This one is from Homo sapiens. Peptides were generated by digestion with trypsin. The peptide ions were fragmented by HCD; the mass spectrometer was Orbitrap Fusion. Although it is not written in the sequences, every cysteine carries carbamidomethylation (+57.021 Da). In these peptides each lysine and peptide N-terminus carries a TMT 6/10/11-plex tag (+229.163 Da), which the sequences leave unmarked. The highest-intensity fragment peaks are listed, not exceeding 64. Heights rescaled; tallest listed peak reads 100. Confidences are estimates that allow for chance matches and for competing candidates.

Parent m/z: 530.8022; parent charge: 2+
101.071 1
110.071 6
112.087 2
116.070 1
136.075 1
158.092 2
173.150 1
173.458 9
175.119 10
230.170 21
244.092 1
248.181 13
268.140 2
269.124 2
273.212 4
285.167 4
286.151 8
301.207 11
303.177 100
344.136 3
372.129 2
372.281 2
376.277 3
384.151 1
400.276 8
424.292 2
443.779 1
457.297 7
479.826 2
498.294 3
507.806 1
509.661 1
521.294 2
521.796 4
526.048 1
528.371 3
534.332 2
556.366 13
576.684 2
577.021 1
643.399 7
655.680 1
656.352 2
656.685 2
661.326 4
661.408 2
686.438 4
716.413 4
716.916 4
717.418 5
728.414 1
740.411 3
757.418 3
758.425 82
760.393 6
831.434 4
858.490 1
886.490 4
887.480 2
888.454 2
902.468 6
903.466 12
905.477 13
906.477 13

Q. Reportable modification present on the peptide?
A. Yes. Modification(s): deamidation on N6.

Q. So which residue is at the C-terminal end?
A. Arginine, i.e. R.

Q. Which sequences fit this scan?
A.
  AVGVSN(deam)QR	firm, 99%

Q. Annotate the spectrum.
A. 101.071 imm. Q; 112.087 imm. R-NH3; 158.092 y1-NH3; 175.119 y1; 230.170 cleaved tag; 244.092 internal N(deam)Q; 273.212 a1; 285.167 y2-H2O; 286.151 y2-NH3; 301.207 b1; 303.177 y2; 372.281 a2; 400.276 b2; 457.297 b3; 521.796 parent-H2O(2+); 528.371 a4; 556.366 b4; 643.399 b5; 661.326 y6; 740.411 b6-H2O; 758.425 b6; 760.393 y7; 858.490 a7; 886.490 b7

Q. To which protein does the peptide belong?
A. Glycerol kinase 2 (GK2, Q14410), residues 87 to 94.

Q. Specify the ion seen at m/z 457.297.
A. mz=457.297; ion=b3; description=the first 3 residues (AVG), charge 1+